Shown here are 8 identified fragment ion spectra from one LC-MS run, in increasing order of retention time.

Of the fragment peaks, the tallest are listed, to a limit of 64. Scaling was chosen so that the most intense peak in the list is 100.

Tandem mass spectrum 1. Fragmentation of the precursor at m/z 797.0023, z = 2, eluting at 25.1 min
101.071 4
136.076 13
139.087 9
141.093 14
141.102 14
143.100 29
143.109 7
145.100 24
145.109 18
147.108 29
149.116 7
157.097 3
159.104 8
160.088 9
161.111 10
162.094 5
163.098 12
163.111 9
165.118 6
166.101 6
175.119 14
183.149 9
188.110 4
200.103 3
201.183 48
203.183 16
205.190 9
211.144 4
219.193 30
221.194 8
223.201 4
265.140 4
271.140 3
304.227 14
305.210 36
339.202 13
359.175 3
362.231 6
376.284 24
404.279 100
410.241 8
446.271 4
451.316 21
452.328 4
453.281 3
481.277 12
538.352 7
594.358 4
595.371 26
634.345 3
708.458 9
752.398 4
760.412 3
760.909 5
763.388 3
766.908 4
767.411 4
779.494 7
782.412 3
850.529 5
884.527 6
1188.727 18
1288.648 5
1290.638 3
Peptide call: [iTRAQ8plex]-VPIQAAIGSK[iTRAQ8plex] via the M+1 peak - almost certain, 99%
Modifications: an iTRAQ 8-plex tag on the N-terminus and an iTRAQ 8-plex tag on K10
Elemental formula: C58[13C]14H126N18[15N]2O19
Protein: Elongation factor 4 (lepA, B0JQT7)
Species: Microcystis aeruginosa
Neutral mass: 1591.990 Da (M+1 peak)
What each peak is: 101.071 -> Imm-Q, 271.140 -> internal-QAA, 339.202 -> internal-PIQ, 376.284 -> a1, 404.279 -> b1, 410.241 -> internal-PIQA, 451.316 -> y1, 481.277 -> internal-PIQAA, 538.352 -> y2, 594.358 -> internal-PIQAAI, 595.371 -> y3, 708.458 -> y4, 779.494 -> y5, 850.529 -> y6, 1188.727 -> y9

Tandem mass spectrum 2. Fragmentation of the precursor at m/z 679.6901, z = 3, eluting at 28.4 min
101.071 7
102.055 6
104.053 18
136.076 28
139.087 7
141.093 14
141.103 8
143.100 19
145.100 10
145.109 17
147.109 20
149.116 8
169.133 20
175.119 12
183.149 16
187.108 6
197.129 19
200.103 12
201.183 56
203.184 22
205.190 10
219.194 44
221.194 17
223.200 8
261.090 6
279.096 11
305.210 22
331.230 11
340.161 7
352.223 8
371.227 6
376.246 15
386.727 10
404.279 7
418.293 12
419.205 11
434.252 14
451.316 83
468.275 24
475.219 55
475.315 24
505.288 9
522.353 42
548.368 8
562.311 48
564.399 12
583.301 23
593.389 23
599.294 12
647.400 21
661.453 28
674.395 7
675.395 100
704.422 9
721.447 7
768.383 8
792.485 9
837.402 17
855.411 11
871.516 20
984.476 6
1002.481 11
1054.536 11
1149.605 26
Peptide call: [iTRAQ8plex]-YN[Deamidated]GQSFMENPIK[iTRAQ8plex] - almost certain, 99%
Modifications: an iTRAQ 8-plex tag on the N-terminus, deamidation on N2 and an iTRAQ 8-plex tag on K12
Elemental formula: C77[13C]14H141N21[15N]2O27S
Precursor mass error: -0.7 ppm
Protein: RNA-binding protein (MAE_02510, B0JM56)
Species: Microcystis aeruginosa
Neutral mass: 2036.048 Da
What each peak is: 101.071 -> Imm-Q, 102.055 -> Imm-E, 104.053 -> Imm-M, 136.076 -> Imm-Y, 305.210 -> intact tag, 331.230 -> y3++, 451.316 -> y1, 468.275 -> b1, 564.399 -> y2, 583.301 -> b2, 661.453 -> y3, 768.383 -> b4, 837.402 -> b5-H2O, 855.411 -> b5, 984.476 -> b6-H2O, 1002.481 -> b6

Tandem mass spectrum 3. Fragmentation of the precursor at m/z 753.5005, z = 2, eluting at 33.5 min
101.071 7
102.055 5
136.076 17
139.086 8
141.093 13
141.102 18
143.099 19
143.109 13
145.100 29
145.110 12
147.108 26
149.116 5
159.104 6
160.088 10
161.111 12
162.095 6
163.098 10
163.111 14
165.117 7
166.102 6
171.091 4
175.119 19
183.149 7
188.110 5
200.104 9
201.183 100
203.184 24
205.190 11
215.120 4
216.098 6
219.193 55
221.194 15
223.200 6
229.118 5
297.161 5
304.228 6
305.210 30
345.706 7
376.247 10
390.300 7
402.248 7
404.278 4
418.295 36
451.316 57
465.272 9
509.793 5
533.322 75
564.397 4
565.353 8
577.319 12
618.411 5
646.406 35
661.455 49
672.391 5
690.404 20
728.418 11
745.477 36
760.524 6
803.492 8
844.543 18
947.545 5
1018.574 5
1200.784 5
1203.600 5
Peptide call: [iTRAQ8plex]-LDIVVPIK[iTRAQ8plex] via the M+1 peak - almost certain, 99%
Modifications: an iTRAQ 8-plex tag on the N-terminus and an iTRAQ 8-plex tag on K8
Elemental formula: C57[13C]14H125N15[15N]2O17
Protein: Large ribosomal subunit protein bL25 (rplY, B0JXF5)
Species: Microcystis aeruginosa
Neutral mass: 1504.986 Da (M+1 peak)
What each peak is: 305.210 -> intact tag, 390.300 -> a1, 418.295 -> b1, 451.316 -> y1, 533.322 -> b2, 564.397 -> y2, 618.411 -> a3, 646.406 -> b3, 661.455 -> y3, 745.477 -> b4, 760.524 -> y4, 844.543 -> b5

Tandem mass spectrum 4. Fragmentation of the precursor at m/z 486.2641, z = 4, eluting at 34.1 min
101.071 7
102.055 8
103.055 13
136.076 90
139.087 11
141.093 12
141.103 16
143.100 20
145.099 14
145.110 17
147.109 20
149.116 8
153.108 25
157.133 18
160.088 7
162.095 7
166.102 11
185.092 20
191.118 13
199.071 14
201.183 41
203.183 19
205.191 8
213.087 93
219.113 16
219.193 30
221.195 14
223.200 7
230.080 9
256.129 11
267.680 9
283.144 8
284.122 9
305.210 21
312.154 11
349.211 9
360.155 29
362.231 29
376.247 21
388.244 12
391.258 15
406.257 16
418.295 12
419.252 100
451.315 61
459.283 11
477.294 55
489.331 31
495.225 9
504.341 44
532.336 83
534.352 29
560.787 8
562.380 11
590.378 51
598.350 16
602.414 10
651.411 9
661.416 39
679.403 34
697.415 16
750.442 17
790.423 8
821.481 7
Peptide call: [iTRAQ8plex]-GGLFAAPDFYM[Oxidation]K[iTRAQ8plex] via the M+1 peak - almost certain, 99%
Modifications: an iTRAQ 8-plex tag on the N-terminus, oxidation on M11 and an iTRAQ 8-plex tag on K12
Elemental formula: C77[13C]14H137N19[15N]2O23S
Protein: D-fructose 1,6-bisphosphatase class 2/sedoheptulose 1,7-bisphosphatase (MAE_30020, B0JKN5)
Species: Microcystis aeruginosa
Neutral mass: 1941.027 Da (M+1 peak)
What each peak is: 136.076 -> Imm-Y, 284.122 -> internal-APD, 305.210 -> intact tag, 360.155 -> internal-PDF, 362.231 -> b1, 391.258 -> a2, 419.252 -> b2, 451.315 -> y1, 504.341 -> a3, 532.336 -> b3, 534.352 -> y2-CH4SO, 560.787 -> y6++, 598.350 -> y2, 651.411 -> a4, 679.403 -> b4, 697.415 -> y3-CH4SO, 750.442 -> b5, 821.481 -> b6

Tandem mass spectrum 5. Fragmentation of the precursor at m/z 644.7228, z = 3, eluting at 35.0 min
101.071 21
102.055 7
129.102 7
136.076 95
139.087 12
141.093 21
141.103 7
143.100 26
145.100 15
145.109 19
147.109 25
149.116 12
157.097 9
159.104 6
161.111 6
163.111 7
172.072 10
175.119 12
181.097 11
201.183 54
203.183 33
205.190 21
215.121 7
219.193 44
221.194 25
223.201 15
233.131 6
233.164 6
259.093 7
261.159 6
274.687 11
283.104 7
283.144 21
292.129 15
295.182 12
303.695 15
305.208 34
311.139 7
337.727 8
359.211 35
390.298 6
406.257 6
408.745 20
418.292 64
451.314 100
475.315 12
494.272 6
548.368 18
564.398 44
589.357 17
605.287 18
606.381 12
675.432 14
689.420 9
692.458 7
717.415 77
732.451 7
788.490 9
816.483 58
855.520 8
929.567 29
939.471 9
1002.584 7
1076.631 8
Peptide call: [iTRAQ8plex]-IGNQVIFYQLK[iTRAQ8plex] via the M+1 peak - almost certain, 99%
Modifications: an iTRAQ 8-plex tag on the N-terminus and an iTRAQ 8-plex tag on K11
Elemental formula: C77[13C]14H147N21[15N]2O22
Protein: ATP-dependent zinc metalloprotease FtsH (ftsH, B0JLZ6)
Species: Microcystis aeruginosa
Neutral mass: 1931.147 Da (M+1 peak)
What each peak is: 101.071 -> Imm-Q, 136.076 -> Imm-Y, 172.072 -> internal-GN, 233.164 -> internal-IF-CO, 261.159 -> internal-IF, 283.144 -> internal-FY-CO, 292.129 -> internal-YQ, 305.208 -> intact tag, 311.139 -> internal-FY, 390.298 -> a1, 418.292 -> b1, 451.314 -> y1, 475.315 -> b2, 564.398 -> y2, 589.357 -> b3, 675.432 -> y3-NH3, 689.420 -> a4, 692.458 -> y3, 717.415 -> b4, 788.490 -> a5, 816.483 -> b5, 855.520 -> y4, 929.567 -> b6, 1002.584 -> y5, 1076.631 -> b7

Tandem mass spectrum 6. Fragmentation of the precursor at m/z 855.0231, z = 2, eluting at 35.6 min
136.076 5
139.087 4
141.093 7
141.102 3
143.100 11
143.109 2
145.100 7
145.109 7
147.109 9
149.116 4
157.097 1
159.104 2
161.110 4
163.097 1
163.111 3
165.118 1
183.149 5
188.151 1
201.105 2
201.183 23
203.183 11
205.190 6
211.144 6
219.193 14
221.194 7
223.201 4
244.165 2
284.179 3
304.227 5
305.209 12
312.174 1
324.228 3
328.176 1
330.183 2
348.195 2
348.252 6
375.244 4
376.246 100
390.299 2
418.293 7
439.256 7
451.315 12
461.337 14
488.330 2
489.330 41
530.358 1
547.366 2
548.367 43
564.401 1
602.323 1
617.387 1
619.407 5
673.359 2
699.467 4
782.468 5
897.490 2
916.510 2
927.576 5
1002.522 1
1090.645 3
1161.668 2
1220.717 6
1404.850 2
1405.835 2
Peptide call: [iTRAQ8plex]-AIPLLN[Deamidated]YAPK[iTRAQ8plex] - almost certain, 99%
Modifications: an iTRAQ 8-plex tag on the N-terminus, deamidation on N6 and an iTRAQ 8-plex tag on K10
Elemental formula: C67[13C]14H133N17[15N]2O20
Precursor mass error: -4.0 ppm
Protein: Phycobilisome rod-core linker polypeptide (cpcG, B0JVR3)
Species: Microcystis aeruginosa
Neutral mass: 1708.032 Da
What each peak is: 136.076 -> Imm-Y, 183.149 -> internal-IP-CO, 211.144 -> internal-IP, 305.209 -> intact tag, 324.228 -> internal-IPL, 348.252 -> a1, 376.246 -> b1, 439.256 -> internal-PLLN[Deamidated], 451.315 -> y1, 461.337 -> a2, 489.330 -> b2, 530.358 -> y2-H2O, 548.367 -> y2, 619.407 -> y3, 699.467 -> b4, 782.468 -> y4, 897.490 -> y5, 927.576 -> b6, 1090.645 -> b7, 1161.668 -> b8, 1220.717 -> y8

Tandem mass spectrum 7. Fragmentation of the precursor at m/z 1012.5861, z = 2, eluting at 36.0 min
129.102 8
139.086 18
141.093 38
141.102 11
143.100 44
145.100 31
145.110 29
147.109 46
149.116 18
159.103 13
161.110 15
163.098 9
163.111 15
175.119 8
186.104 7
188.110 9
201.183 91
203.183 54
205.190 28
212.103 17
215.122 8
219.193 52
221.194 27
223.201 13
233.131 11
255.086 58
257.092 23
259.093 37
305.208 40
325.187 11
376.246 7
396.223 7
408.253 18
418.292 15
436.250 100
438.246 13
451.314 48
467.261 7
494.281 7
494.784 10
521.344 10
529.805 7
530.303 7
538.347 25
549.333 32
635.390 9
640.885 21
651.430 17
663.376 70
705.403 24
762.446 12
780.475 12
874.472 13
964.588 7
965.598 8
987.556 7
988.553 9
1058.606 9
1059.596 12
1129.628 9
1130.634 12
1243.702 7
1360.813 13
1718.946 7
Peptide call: [iTRAQ8plex]-MLNPNLAAIELSK[iTRAQ8plex] via the M+2 peak - highly likely, 90%
Modifications: an iTRAQ 8-plex tag on the N-terminus and an iTRAQ 8-plex tag on K13
Elemental formula: C76[13C]14H156N22[15N]2O25S
Protein: Molybdopterin biosynthesis protein (moeB, B0JLR4)
Species: Microcystis aeruginosa
Neutral mass: 2023.158 Da (M+2 peak)
What each peak is: 305.208 -> intact tag, 325.187 -> internal-LNP, 396.223 -> internal-PNLA, 408.253 -> a1, 436.250 -> b1, 451.314 -> y1, 467.261 -> internal-PNLAA, 521.344 -> a2, 538.347 -> y2, 549.333 -> b2, 651.430 -> y3, 663.376 -> b3, 780.475 -> y4, 874.472 -> b5, 964.588 -> y6, 965.598 -> y6 13C, 987.556 -> b6, 988.553 -> b6 13C, 1129.628 -> b8, 1130.634 -> b8 13C

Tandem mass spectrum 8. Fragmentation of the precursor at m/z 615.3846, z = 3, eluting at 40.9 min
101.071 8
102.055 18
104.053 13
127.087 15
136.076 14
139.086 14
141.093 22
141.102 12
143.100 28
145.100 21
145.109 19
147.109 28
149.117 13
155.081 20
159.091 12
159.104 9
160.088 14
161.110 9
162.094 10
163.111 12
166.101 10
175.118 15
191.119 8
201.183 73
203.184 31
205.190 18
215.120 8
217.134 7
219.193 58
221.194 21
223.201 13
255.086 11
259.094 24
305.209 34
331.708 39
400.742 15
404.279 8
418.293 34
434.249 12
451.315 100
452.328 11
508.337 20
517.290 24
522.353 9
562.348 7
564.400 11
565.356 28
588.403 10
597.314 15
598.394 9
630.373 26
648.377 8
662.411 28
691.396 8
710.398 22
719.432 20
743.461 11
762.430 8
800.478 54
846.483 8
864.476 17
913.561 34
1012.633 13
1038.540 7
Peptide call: [iTRAQ8plex]-PDLIGLVIGPGGK[iTRAQ8plex] - almost certain, 99%
Modifications: an iTRAQ 8-plex tag on the N-terminus and an iTRAQ 8-plex tag on K13
Elemental formula: C71[13C]14H146N20[15N]2O22
Precursor mass error: -3.9 ppm
Protein: Polyribonucleotide nucleotidyltransferase (pnp, B0JYC3)
Species: Microcystis aeruginosa
Neutral mass: 1843.132 Da
What each peak is: 305.209 -> intact tag, 331.708 -> y4++, 451.315 -> y1, 508.337 -> y2, 517.290 -> b2, 565.356 -> y3, 630.373 -> b3, 662.411 -> y4, 719.432 -> y5, 743.461 -> b4, 800.478 -> b5, 913.561 -> b6, 1012.633 -> b7

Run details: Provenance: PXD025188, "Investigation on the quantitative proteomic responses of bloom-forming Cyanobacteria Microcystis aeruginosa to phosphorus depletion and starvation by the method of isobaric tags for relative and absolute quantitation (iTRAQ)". Organism: Microcystis aeruginosa. Cells ground in liquid nitrogen, TCA/acetone precipitation, SDT lysis, FASP trypsin digestion, 8-plex iTRAQ labelling, pooled, SCX fractionation into 15 fractions, C18 nanoLC-MS/MS (60 min) on Q Exactive, positive mode, top-10 HCD. Sample conditions: strain: FACHB-905; material: cells; medium: BG-11 with varied phosphorus; time: 7 days; mixed conditions: phosphorus 5.4 mg/L (2 replicates), 0.054 mg/L (3 replicates), 0 mg/L (3 replicates); fraction: SCX fraction 5. Proteins were cut into peptides with trypsin. Spectra from Q Exactive HF, fragmentation method HCD.